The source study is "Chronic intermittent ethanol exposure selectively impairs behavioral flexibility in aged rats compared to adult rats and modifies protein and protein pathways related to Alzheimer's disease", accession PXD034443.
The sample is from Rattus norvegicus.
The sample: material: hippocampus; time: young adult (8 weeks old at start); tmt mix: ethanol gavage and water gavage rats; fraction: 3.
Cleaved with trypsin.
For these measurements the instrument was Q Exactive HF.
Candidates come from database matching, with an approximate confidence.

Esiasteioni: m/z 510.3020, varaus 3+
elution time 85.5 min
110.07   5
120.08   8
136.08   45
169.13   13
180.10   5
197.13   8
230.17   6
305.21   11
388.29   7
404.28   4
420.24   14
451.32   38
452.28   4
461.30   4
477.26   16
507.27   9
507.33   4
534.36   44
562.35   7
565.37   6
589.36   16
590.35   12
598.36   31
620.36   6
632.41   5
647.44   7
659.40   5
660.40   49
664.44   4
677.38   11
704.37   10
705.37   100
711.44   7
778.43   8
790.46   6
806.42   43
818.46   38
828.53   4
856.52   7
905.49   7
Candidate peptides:
- (tmtpro)-N(deam)GIDLLM(ox)K(tmtpro) | 0.99
Modified residues: a TMTpro tag on the N-terminus, deamidation on N1, oxidation on M7 and a TMTpro tag on K8
Error: +0.9 ppm
Intensity explained: 54%
Bond coverage: 7 of 7
From protein: Actin-related protein 2/3 complex subunit 5-like protein (Arpc5l, A1L108)
Protein positions: 103-110
Precursor neutral mass: 1527.884 Da
Residues the ladder does not order: none
Labelled peaks:
- 305.21: cleaved tag
- 420.24: b1
- 451.32: y1
- 477.26: b2
- 534.36: y2-CH4SO
- 562.35: a3
- 590.35: b3
- 598.36: y2
- 647.44: y3-CH4SO
- 677.38: a4
- 705.37: b4
- 711.44: y3
- 790.46: a5
- 818.46: b5